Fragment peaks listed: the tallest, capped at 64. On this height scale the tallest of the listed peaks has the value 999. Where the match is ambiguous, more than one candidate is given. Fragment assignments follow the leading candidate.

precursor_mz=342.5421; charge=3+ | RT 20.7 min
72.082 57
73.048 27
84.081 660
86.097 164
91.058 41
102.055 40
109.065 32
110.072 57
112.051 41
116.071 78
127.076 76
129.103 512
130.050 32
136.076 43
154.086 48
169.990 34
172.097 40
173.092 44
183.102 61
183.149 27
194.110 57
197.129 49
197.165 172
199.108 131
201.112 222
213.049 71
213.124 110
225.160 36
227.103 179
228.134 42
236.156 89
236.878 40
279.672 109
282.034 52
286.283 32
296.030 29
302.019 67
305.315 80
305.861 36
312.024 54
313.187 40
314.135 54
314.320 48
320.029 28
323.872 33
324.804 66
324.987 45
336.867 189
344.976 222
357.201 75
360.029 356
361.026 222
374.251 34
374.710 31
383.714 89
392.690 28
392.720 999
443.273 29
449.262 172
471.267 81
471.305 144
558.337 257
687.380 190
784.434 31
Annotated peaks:
84.081: immonium K-NH3
86.097: immonium L/I
102.055: immonium E
225.160: b(2)-NH3
236.156: y(4)++
279.672: y(5)++
313.187: internal-SPK
314.135: internal-PES
336.867: precursor-NH3+++
374.251: y(3)
383.714: y(7)-H2O++
392.720: y(7)++
449.262: y(8)++
471.305: y(4)
558.337: y(5)
687.380: y(6)
784.434: y(7)
Interpretation: KLPESPKRA
Match confidence: 99%
PTMs: none
Calculated mass: 1024.6029 Da
Error: +1.5 ppm
Matched intensity: 46%
Protein match: Nucleolar transcription factor 1 (UBTF, P17480)
Observed mass: 1024.604 Da
Order not shown by the fragments: K7-A9

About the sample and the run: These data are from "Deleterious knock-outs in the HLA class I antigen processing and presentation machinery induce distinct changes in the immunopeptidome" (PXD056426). The biological material was derived from Homo sapiens. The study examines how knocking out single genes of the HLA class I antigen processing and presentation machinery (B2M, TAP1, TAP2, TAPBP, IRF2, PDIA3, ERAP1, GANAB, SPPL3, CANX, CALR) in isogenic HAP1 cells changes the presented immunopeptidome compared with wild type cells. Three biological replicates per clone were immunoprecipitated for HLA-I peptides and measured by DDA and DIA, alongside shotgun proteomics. Sample details: strain: HAP1; material: cultured cells; extract: HLA class I immunopeptides (W6/32 immunoprecipitation). Protease: none. Instrument: Q Exactive HF, HCD.